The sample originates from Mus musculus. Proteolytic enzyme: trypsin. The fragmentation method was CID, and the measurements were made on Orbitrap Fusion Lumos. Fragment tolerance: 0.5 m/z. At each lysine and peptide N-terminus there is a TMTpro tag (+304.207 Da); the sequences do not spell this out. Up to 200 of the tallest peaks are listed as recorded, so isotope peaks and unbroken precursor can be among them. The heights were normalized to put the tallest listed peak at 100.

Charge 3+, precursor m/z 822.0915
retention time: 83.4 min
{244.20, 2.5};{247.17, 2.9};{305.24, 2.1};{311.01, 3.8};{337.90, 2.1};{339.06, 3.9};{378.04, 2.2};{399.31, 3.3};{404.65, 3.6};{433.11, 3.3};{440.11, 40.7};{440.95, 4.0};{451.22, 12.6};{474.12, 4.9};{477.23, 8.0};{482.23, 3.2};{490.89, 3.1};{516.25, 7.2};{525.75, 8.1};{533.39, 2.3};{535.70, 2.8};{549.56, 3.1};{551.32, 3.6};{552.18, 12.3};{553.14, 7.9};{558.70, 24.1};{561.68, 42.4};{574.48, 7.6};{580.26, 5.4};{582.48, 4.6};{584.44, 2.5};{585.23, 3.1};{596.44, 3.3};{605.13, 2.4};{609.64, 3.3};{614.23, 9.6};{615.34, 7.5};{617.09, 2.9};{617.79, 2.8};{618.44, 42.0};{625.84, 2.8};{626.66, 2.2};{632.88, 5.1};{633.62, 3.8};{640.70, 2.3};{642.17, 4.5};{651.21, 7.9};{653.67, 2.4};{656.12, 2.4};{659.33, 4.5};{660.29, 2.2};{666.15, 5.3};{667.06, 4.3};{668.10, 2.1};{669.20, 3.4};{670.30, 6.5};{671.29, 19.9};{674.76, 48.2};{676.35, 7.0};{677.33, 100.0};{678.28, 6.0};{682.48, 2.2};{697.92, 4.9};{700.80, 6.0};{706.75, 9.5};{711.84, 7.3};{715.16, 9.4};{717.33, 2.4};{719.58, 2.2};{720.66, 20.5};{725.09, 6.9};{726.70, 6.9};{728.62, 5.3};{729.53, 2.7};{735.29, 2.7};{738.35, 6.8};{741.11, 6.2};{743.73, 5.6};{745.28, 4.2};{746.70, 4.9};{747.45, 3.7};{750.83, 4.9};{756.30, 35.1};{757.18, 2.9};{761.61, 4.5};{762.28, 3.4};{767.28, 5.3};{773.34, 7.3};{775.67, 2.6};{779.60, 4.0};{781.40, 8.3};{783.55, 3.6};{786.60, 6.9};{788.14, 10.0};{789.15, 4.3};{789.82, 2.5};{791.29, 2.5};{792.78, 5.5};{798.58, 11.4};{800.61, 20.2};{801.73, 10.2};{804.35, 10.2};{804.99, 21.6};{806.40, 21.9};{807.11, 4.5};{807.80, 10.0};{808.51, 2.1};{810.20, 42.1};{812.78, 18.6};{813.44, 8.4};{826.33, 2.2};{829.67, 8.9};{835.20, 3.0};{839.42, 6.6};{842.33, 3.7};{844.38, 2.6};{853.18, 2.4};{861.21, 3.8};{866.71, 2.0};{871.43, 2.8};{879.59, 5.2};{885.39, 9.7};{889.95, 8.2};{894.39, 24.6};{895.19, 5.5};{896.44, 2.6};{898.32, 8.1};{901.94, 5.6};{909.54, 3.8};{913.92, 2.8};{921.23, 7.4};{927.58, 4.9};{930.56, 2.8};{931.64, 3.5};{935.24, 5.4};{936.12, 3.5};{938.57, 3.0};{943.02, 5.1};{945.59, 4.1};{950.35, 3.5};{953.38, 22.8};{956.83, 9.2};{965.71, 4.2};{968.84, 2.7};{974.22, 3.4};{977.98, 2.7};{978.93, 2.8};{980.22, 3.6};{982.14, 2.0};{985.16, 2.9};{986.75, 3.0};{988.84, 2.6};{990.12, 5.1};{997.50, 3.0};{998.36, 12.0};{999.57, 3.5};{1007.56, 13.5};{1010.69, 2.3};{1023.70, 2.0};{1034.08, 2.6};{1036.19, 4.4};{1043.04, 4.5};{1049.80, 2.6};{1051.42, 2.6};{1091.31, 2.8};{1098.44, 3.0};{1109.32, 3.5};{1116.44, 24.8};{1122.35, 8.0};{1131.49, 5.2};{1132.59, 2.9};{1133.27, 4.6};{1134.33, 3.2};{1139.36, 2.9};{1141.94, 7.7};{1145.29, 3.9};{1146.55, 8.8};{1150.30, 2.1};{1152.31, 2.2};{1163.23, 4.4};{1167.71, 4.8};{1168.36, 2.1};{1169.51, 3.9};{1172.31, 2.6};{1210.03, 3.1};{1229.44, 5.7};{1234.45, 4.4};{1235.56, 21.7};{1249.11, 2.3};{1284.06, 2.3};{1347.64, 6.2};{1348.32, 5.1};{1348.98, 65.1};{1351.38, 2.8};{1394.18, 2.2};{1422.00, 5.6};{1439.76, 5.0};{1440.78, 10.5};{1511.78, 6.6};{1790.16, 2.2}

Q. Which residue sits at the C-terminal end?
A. Lysine, symbol K.

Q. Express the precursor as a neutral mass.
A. 2463.253 Da = 3 × (m/z − 1.00728).

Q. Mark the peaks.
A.
* 451.22 = y1
* 580.26 = y2
* 677.33 = y3
* 806.40 = y4
* 953.38 = y5
* 1116.44 = y6
* 558.70 = y6^2+
* 440.11 = b5^2+
* 1051.42 = b7
* 1122.35 = b8
* 561.68 = b8^2+
* 1235.56 = b9
* 618.44 = b9^2+
* 674.76 = b10^2+
* 756.30 = b11^2+
* 829.67 = b12^2+
* 894.39 = b13^2+
* 1007.56 = b15^2+
* 659.33 = y3-H2O
* 1098.44 = y6-H2O
* 885.39 = b13-H2O^2+
* 998.36 = b15-H2O^2+
* 678.28 = y3 isotope

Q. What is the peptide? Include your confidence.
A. NM(ox)IEAGDALIYM(ox)EPEK (confidence 99%)